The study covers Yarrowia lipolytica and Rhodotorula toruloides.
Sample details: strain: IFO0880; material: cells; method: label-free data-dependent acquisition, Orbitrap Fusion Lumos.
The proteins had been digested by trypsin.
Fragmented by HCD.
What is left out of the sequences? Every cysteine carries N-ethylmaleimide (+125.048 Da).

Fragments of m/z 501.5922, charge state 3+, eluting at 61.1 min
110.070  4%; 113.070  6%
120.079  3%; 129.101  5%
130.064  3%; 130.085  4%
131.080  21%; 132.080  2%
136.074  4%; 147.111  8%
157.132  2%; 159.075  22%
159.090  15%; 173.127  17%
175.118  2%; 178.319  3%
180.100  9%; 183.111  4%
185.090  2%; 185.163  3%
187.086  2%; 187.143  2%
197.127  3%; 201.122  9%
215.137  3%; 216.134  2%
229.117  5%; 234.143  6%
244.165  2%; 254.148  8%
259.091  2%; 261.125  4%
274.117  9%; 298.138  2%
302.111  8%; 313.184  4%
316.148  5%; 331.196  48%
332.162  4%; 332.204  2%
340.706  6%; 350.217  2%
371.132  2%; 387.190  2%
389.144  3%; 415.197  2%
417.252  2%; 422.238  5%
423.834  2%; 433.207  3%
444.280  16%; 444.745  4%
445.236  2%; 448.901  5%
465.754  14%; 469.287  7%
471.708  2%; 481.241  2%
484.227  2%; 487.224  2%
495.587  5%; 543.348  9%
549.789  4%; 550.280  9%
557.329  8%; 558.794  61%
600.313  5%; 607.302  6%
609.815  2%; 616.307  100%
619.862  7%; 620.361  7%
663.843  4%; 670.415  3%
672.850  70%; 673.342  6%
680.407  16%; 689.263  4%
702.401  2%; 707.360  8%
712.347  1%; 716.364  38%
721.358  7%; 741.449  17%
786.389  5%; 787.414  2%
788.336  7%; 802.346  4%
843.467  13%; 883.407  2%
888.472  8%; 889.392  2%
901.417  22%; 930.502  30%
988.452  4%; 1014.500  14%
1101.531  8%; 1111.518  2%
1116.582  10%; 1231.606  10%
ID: ASLDWSYHVLPSK
Estimated confidence: very high
Mods: none; Elemental formula: C70H103N17O20; Residues whose order the peaks leave open: none
Ions assigned:
mz,ion
110.070,Imm-H
129.101,y1-H2O
130.085,y1-NH3
131.080,a2
136.074,Imm-Y
147.111,y1
159.075,b2
159.090,Imm-W
173.127,internal-SL-CO
183.111,internal-SL-H2O
185.090,internal-PS
201.122,internal-SL
216.134,y2-H2O
229.117,internal-LD
234.143,y2
244.165,a3
254.148,b3-H2O
274.117,internal-WS
298.138,internal-SLD-H2O
302.111,internal-DW
313.184,y3-H2O
316.148,internal-SLD
331.196,y3
340.706,y6²⁺
350.217,internal-HVL
371.132,internal-DWS-H2O
387.190,b4
389.144,internal-DWS
415.197,internal-LDW
422.238,y7²⁺
444.280,y4
448.901,y11³⁺
465.754,y8²⁺
471.708,b8-H2O²⁺
487.224,internal-SYHV
495.587,p-H2O³⁺
543.348,y5
549.789,y9-H2O²⁺
550.280,y9-NH3²⁺
558.794,y9²⁺
607.302,y10-H2O²⁺
616.307,y10²⁺
663.843,y11-H2O²⁺
672.850,y11²⁺
680.407,y6
707.360,y12-H2O²⁺
716.364,y12²⁺
843.467,y7
930.502,y8
1116.582,y9
1231.606,y10